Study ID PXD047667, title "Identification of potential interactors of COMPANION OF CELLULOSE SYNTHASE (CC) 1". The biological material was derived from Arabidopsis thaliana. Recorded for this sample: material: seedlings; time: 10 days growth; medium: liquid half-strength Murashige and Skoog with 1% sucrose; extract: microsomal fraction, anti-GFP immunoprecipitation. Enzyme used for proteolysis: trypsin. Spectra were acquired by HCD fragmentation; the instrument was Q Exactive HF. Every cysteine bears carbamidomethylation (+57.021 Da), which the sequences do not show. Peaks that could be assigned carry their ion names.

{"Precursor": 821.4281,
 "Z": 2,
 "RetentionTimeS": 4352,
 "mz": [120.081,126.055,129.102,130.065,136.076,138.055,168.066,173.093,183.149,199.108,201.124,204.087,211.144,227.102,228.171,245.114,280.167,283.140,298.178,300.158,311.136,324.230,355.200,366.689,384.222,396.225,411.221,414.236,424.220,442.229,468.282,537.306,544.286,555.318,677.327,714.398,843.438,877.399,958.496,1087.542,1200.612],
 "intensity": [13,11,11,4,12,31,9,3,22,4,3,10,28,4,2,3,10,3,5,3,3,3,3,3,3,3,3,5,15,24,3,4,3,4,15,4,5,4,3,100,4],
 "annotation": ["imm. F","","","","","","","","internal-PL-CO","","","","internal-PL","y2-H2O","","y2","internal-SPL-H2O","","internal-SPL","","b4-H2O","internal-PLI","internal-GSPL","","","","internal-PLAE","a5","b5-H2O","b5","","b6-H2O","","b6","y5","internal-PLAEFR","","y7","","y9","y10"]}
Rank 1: SGSPLIPLAEFREPE
Match confidence: high, 90%
Could also be: none
Calculated monoisotopic mass: 1640.8410 Da | Intensity explained: 68% | Cleavages seen: 5 of 14 | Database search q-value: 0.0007 | Order not shown by the fragments: S1-L5, P7-L8, A9-E10, F11-E13, P14-E15